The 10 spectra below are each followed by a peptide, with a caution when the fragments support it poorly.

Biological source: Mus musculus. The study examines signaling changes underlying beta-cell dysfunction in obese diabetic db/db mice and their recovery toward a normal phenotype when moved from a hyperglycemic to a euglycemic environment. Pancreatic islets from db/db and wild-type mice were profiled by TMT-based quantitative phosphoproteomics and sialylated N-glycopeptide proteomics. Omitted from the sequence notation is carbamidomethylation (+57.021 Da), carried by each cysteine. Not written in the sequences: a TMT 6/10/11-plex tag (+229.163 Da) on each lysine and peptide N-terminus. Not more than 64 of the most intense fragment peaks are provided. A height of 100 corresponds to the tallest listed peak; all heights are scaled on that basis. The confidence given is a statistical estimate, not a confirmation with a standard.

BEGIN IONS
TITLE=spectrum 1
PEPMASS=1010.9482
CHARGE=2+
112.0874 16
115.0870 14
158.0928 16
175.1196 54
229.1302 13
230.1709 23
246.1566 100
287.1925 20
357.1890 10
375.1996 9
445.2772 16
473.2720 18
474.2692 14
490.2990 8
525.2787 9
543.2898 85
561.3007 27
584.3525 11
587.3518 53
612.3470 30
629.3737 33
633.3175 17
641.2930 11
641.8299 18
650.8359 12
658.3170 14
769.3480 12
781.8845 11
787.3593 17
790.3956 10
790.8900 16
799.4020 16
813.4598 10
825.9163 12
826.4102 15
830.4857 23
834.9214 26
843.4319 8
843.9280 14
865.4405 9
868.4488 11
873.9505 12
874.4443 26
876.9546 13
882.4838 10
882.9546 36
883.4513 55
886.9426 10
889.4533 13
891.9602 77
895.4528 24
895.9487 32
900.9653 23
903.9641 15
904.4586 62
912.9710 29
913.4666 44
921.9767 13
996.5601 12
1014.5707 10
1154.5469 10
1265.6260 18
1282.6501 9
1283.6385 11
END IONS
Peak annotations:
m/z 175.1196: y1 +R
m/z 246.1566: y2 +A
m/z 375.1996: y3 +E
m/z 474.2692: y4 +V
m/z 287.1925: b1 +G
m/z 473.2720: b2 +W
m/z 629.3737: b3 +R
m/z 813.4598: b5 +PS
m/z 158.0928: y1-17
m/z 229.1302: y2-17
m/z 357.1890: y3-18
m/z 543.2898: y5-98
m/z 658.3170: y6-98
m/z 787.3593: y7-98
m/z 612.3470: b3-17
m/z 882.4838: b6-98
m/z 1282.6501: b9-98
m/z 641.8299: b9-98^2
m/z 445.2772: a2
m/z 112.0874: imm. R-17
m/z 230.1709: whole tag
m/z 1283.6385: b9-98+i
Best hit: GWRPSS(ph)REDS(ph)VEAR, 0.85; GWRPS(ph)SREDS(ph)VEAR, 0.15
The doubt is over which residue is modified.
Molecular formula: C75[13C]4H128N25[15N]O32P2 | Matched intensity: 38% | Organism: Mus musculus | Measured neutral mass: 2019.882 Da | Order not fixed by the main ion series: P4-S5, S6-S10

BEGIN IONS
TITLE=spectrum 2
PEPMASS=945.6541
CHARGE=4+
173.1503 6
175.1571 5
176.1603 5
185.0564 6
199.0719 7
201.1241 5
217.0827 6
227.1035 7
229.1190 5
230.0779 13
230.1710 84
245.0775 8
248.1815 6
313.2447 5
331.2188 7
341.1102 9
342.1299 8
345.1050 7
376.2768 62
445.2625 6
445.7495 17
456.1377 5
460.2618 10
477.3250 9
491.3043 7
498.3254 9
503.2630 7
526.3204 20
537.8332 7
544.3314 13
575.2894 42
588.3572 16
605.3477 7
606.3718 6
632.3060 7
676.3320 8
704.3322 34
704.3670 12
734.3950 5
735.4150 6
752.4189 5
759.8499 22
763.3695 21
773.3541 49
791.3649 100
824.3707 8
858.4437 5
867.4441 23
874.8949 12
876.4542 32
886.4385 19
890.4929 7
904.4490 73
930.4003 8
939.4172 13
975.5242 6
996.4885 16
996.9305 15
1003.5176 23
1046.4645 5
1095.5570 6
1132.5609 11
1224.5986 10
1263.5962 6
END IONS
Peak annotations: no ion series assigned
Best hit: unidentified
Measured neutral mass: 3778.587 Da

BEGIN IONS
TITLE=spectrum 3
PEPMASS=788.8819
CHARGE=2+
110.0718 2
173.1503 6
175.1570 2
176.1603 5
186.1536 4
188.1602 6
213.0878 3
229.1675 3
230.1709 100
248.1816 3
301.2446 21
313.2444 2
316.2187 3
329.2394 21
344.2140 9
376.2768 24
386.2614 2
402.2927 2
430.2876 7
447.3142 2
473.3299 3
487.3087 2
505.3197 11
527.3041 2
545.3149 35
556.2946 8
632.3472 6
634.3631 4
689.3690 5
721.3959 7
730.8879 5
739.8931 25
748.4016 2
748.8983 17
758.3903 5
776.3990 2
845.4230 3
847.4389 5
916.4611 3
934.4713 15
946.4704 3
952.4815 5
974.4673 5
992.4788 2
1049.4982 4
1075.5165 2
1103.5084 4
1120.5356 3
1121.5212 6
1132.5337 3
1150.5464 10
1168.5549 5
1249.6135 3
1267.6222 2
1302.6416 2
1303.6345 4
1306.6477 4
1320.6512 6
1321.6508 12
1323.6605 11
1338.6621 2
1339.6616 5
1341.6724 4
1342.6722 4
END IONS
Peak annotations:
m/z 376.2768: y1 +K
m/z 505.3197: y2 +E
m/z 634.3631: y3 +E
m/z 721.3959: y4 +S
m/z 329.2394: b1 +V
m/z 430.2876: b2 +T
m/z 545.3149: b3 +D
m/z 632.3472: b4 +S
m/z 689.3690: b5 +G
m/z 487.3087: y2-18
m/z 847.4389: y6-98
m/z 934.4713: y7-98
m/z 1049.4982: y8-98
m/z 1150.5464: y9-98
m/z 527.3041: b3-18
m/z 758.3903: b6-98
m/z 845.4230: b7-98
m/z 974.4673: b8-98
m/z 1103.5084: b9-98
m/z 301.2446: a1
m/z 402.2927: a2
m/z 739.8931: precursor-98^2
m/z 230.1709: whole tag
Best hit: VTDSGS(ph)SEEK, 0.80; VTDSGSS(ph)EEK, 0.15
The doubt is over which residue is modified.
Organism: Mus musculus | Measured neutral mass: 1575.749 Da

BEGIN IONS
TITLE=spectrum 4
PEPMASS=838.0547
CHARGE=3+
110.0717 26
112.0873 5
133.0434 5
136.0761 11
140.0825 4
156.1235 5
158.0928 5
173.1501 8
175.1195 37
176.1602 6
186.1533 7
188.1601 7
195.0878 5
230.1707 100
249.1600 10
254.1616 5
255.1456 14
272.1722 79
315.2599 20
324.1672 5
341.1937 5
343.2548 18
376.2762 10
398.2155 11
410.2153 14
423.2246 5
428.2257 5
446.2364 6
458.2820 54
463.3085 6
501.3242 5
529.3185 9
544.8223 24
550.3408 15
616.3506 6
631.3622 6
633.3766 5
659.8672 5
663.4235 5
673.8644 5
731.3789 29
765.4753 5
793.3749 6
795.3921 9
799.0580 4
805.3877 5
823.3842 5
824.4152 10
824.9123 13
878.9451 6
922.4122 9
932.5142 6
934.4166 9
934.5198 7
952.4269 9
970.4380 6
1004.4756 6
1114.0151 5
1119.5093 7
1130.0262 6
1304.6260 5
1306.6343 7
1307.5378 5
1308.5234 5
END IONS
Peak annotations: no ion series assigned
Best hit: not identified
Measured neutral mass: 2511.142 Da

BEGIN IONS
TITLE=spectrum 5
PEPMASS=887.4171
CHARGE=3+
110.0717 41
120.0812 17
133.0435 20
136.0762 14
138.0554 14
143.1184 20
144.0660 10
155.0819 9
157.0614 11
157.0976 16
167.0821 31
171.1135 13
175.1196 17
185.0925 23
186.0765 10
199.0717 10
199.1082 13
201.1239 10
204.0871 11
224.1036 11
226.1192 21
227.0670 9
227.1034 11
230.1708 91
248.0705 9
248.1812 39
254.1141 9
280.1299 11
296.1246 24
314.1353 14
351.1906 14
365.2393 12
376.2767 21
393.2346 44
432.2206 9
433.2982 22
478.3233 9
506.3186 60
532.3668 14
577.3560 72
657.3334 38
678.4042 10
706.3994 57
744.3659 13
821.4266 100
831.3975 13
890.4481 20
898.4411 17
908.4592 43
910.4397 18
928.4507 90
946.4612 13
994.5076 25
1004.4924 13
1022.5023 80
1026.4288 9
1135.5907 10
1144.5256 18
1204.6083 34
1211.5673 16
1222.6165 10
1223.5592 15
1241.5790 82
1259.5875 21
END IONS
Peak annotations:
m/z 175.1196: y1 +R
m/z 1026.4288: y9
m/z 393.2346: b1 +Y
m/z 506.3186: b2 +L
m/z 577.3560: b3 +A
m/z 706.3994: b4 +E
m/z 821.4266: b5 +D
m/z 908.4592: b6 +S
m/z 1022.5023: b7 +N
m/z 1135.5907: b8 +I
m/z 1222.6165: b9 +S
m/z 432.2206: y4-98
m/z 657.3334: y6-98
m/z 744.3659: y7-98
m/z 831.3975: y8-98
m/z 928.4507: y9-98
m/z 1144.5256: y11-98
m/z 1241.5790: y12-98
m/z 890.4481: b6-18
m/z 1004.4924: b7-18
m/z 1204.6083: b9-18
m/z 365.2393: a1
m/z 478.3233: a2
m/z 678.4042: a4
m/z 994.5076: a7
m/z 157.0976: int. PS-28
m/z 167.0821: int. PS-18
m/z 185.0925: int. PS
m/z 199.1082: int. EP-28
m/z 201.1239: int. IS
m/z 226.1192: int. PQ
m/z 227.1034: int. EP
m/z 296.1246: int. PSE-18
m/z 314.1353: int. PSE
m/z 136.0762: imm. Y
m/z 230.1708: whole tag
Best hit: YLAEDSNISVPSEPSSPQS(ph)STR, 0.50; YLAEDSNISVPSEPSSPQSS(ph)TR, 0.25; YLAEDSNISVPSEPSSPQSST(ph)R, 0.20
The doubt is over which residue is modified.
Organism: Mus musculus | Measured neutral mass: 2659.229 Da

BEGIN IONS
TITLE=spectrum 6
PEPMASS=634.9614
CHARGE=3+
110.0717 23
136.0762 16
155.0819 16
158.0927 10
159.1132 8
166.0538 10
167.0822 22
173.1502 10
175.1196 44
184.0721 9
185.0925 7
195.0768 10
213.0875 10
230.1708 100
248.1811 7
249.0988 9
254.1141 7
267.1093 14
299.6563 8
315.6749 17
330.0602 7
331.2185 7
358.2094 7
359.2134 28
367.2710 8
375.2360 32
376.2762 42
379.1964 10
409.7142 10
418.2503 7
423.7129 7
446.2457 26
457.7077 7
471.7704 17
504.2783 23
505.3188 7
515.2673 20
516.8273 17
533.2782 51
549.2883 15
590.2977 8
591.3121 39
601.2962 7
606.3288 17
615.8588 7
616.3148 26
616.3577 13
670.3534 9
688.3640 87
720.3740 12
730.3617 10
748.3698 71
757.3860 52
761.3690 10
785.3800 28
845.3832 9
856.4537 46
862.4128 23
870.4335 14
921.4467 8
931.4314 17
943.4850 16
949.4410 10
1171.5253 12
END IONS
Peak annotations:
m/z 175.1196: y1 +R
m/z 375.2360: y3 +SL
m/z 504.2783: y4 +E
m/z 591.3121: y5 +S
m/z 688.3640: y6 +P
m/z 359.2134: b1 +E
m/z 446.2457: b2 +S
m/z 533.2782: b3 +S
m/z 748.3698: b5 +TN
m/z 862.4128: b6 +N
m/z 949.4410: b7 +S
m/z 158.0927: y1-17
m/z 358.2094: y3-17
m/z 670.3534: y6-18
m/z 757.3860: y7-98
m/z 379.1964: y7-98^2
m/z 856.4537: y8-98
m/z 943.4850: y9-98
m/z 515.2673: b3-18
m/z 616.3148: b4-18
m/z 730.3617: b5-18
m/z 845.3832: b6-17
m/z 931.4314: b7-18
m/z 331.2185: a1
m/z 418.2503: a2
m/z 720.3740: a5
m/z 921.4467: a7
m/z 167.0822: int. PS-18
m/z 185.0925: int. PS
m/z 230.1708: whole tag
Best hit: ESSTNNSVS(ph)PSESLR, 0.99
Molecular formula: C70[13C]4H125N21[15N]O34P | Matched intensity: 66% | Organism: Mus musculus | Measured neutral mass: 1901.862 Da | Order not fixed by the main ion series: T4-N5, V8-S9, S13-L14

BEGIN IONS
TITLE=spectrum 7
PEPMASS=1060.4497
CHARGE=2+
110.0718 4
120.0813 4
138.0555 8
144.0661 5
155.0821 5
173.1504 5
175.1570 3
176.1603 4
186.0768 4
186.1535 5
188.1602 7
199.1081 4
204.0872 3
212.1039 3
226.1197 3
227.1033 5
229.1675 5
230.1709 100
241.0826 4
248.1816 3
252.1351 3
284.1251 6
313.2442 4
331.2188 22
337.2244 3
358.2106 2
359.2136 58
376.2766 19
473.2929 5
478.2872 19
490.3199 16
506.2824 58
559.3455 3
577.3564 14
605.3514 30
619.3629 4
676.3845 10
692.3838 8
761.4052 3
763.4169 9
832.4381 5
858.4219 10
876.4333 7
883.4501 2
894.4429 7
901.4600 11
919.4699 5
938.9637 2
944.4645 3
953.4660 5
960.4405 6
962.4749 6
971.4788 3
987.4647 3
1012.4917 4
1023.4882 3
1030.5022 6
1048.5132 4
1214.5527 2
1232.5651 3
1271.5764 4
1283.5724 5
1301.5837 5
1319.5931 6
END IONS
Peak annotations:
m/z 376.2766: y1 +K
m/z 490.3199: y2 +N
m/z 619.3629: y3 +E
m/z 676.3845: y4 +G
m/z 763.4169: y5 +S
m/z 359.2136: b1 +E
m/z 506.2824: b2 +F
m/z 605.3514: b3 +V
m/z 692.3838: b4 +S
m/z 473.2929: y2-17
m/z 832.4381: y6-98
m/z 919.4699: y7-98
m/z 1048.5132: y8-98
m/z 761.4052: b5-98
m/z 876.4333: b6-98
m/z 331.2188: a1
m/z 478.2872: a2
m/z 577.3564: a3
m/z 120.0813: imm. F
m/z 230.1709: whole tag
Best hit: EFVSS(ph)DESS(ph)SGENK, 0.55; EFVSSDES(ph)S(ph)SGENK, 0.15; EFVSS(ph)DES(ph)SSGENK, 0.15
The doubt is over which residue is modified.
Organism: Mus musculus | Measured neutral mass: 2118.885 Da

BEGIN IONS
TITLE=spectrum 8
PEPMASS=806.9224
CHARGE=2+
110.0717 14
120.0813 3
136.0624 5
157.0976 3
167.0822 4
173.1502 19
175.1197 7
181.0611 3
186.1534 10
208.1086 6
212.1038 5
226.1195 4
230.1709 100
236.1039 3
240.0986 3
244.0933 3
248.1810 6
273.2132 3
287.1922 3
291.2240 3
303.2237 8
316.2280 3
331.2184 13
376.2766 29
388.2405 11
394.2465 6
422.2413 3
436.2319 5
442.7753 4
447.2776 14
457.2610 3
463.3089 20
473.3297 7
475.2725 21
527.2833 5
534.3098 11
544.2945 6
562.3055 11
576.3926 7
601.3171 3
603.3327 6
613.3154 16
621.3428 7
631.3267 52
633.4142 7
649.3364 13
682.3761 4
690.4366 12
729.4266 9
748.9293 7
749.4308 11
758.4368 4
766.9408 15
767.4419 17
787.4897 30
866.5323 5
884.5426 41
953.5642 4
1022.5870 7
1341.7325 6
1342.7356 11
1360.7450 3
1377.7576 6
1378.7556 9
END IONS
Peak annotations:
m/z 376.2766: y1 +K
m/z 463.3089: y2 +S
m/z 576.3926: y3 +L
m/z 633.4142: y4 +G
m/z 690.4366: y5 +G
m/z 787.4897: y6 +P
m/z 394.2465: y6^2
m/z 884.5426: y7 +P
m/z 442.7753: y7^2
m/z 331.2184: b1 +T
m/z 388.2405: b2 +G
m/z 475.2725: b3 +S
m/z 562.3055: b4 +S
m/z 866.5323: y7-18
m/z 953.5642: y8-98
m/z 457.2610: b3-18
m/z 544.2945: b4-18
m/z 631.3267: b5-98
m/z 303.2237: a1
m/z 447.2776: a3
m/z 534.3098: a4
m/z 212.1038: int. PGG
m/z 422.2413: int. PPGGL
m/z 230.1709: whole tag
Best hit: TGSSS(ph)PPGGLSK, 0.98
Molecular formula: C60[13C]8H116N15[15N]2O25P | Matched intensity: 60% | Organism: Mus musculus | Measured neutral mass: 1611.830 Da | Order not fixed by the main ion series: none

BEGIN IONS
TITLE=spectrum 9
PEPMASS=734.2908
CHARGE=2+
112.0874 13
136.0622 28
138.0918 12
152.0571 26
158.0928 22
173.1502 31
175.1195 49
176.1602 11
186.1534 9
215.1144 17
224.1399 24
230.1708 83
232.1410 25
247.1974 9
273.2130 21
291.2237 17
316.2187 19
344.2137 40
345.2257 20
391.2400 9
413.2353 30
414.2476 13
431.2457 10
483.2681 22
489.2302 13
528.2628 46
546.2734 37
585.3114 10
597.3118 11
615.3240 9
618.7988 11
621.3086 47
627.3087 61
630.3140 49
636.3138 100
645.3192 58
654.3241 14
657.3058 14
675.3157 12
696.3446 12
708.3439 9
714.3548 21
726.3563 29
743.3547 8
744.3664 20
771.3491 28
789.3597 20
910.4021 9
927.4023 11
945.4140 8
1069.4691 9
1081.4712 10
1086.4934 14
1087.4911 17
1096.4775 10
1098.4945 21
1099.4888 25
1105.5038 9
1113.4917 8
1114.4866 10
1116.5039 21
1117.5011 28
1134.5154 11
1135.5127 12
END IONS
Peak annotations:
m/z 175.1195: y1 +R
m/z 232.1410: y2 +G
m/z 345.2257: y3 +I
m/z 344.2137: b1 +N
m/z 431.2457: b2 +S
m/z 546.2734: b3 +D
m/z 675.3157: b4 +E
m/z 789.3597: b5 +N
m/z 158.0928: y1-17
m/z 215.1144: y2-17
m/z 414.2476: y4-98
m/z 413.2353: b2-18
m/z 528.2628: b3-18
m/z 657.3058: b4-18
m/z 771.3491: b5-18
m/z 316.2187: a1
m/z 112.0874: imm. R-17
m/z 230.1708: whole tag
Best hit: NSDENS(ph)S(ph)IGR, 0.50; NS(ph)DENSS(ph)IGR, 0.45
The doubt is over which residue is modified.
Organism: Mus musculus | Measured neutral mass: 1466.567 Da

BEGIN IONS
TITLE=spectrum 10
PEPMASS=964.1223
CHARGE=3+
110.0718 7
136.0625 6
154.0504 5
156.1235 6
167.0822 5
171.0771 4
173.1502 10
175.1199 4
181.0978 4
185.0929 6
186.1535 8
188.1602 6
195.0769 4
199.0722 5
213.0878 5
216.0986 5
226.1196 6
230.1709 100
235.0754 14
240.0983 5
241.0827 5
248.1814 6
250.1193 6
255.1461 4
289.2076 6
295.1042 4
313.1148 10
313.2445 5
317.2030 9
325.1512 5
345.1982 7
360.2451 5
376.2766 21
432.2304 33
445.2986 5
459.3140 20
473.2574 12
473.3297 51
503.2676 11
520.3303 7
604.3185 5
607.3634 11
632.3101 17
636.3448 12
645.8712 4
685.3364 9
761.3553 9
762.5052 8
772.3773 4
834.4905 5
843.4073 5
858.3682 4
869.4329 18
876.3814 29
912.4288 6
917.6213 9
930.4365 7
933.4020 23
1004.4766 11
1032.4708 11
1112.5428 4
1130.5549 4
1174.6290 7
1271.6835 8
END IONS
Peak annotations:
m/z 376.2766: y1 +K
m/z 473.3297: y2 +P
m/z 917.6213: y4 +SK
m/z 459.3140: y4^2
m/z 645.8712: y7^2 +EED
m/z 317.2030: b1 +S
m/z 432.2304: b2 +D
m/z 503.2676: b3 +A
m/z 632.3101: b4 +E
m/z 761.3553: b5 +E
m/z 876.3814: b6 +D
m/z 933.4020: b7 +G
m/z 1032.4708: b8 +V
m/z 858.3682: b6-18
m/z 289.2076: a1
m/z 604.3185: a4
m/z 1004.4766: a8
m/z 230.1709: whole tag
Best hit: SDAEEDGVTGS(ph)QDEEDSKPK, 0.60; SDAEEDGVT(ph)GSQDEEDSKPK, 0.40
The doubt is over which residue is modified.
Organism: Mus musculus | Measured neutral mass: 2889.345 Da